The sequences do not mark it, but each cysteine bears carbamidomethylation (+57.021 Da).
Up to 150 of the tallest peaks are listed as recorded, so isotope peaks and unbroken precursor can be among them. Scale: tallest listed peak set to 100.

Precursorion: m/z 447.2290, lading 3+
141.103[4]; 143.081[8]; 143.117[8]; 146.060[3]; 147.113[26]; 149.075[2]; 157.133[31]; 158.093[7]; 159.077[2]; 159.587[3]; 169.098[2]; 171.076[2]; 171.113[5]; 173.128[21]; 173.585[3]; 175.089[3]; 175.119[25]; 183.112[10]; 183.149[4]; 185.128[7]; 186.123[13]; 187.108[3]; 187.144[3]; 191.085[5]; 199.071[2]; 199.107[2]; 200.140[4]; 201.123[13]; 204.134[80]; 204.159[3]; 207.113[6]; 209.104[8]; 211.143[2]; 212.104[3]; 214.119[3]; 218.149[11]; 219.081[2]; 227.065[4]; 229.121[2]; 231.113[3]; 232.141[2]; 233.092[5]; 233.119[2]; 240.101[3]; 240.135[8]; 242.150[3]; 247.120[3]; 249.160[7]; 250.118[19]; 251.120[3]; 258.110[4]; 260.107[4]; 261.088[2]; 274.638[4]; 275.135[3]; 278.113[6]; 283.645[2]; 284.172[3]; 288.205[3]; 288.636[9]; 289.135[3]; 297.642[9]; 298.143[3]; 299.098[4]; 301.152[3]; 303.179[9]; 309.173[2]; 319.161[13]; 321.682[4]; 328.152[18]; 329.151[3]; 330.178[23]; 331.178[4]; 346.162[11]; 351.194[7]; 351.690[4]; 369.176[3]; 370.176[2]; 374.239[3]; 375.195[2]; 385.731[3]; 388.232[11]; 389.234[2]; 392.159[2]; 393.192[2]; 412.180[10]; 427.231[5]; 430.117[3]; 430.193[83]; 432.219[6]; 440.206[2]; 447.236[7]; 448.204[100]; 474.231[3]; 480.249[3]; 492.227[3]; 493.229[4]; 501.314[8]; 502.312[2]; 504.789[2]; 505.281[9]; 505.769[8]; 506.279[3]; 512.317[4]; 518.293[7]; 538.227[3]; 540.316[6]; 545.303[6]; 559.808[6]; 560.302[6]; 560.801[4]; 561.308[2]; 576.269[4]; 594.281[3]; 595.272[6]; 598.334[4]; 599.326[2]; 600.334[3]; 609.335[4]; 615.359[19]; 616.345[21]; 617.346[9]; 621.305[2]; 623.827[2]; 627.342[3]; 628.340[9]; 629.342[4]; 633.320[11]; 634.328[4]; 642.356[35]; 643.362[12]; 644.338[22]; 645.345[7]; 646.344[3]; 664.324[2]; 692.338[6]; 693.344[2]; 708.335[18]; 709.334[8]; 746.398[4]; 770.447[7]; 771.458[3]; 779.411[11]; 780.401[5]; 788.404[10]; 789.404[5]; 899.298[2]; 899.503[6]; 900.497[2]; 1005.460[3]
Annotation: [(147.113, "y1 +K"), (218.149, "y2 +A"), (374.239, "y4 +GV"), (518.293, "y6 +GS"), (633.320, "y7 +D"), (746.398, "y8 +L"), (209.104, "b2 +HA"), (346.162, "b3 +H"), (173.585, "b3++"), (493.229, "b4 +F"), (247.120, "b4++"), (594.281, "b5 +T"), (297.642, "b5++"), (440.206, "b8++ +LDG"), (200.140, "y2-H2O"), (201.123, "y2-NH3"), (328.152, "b3-H2O"), (576.269, "b5-H2O"), (288.636, "b5-H2O++"), (1005.460, "b10-H2O"), (289.135, "b5-H2O++ iso1"), (298.143, "b5++ iso1"), (634.328, "y7 iso1")]
Peptide call: HAHFTLDGSGVAK (prob. 99%)
PTMs: none
Elemental formula: C59H90N18O18
Share of listed intensity explained: 14%
Backbone bonds with an ion: 10 of 12
Protein match: Fumarate hydratase class I (fumA, Q1LL24)

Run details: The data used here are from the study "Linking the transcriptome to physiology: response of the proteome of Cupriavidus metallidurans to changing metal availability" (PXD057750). The sample under study is from Cupriavidus metallidurans CH34. Protease: trypsin. Fragmentation was carried out by HCD, with Orbitrap Exploris 480 as the instrument.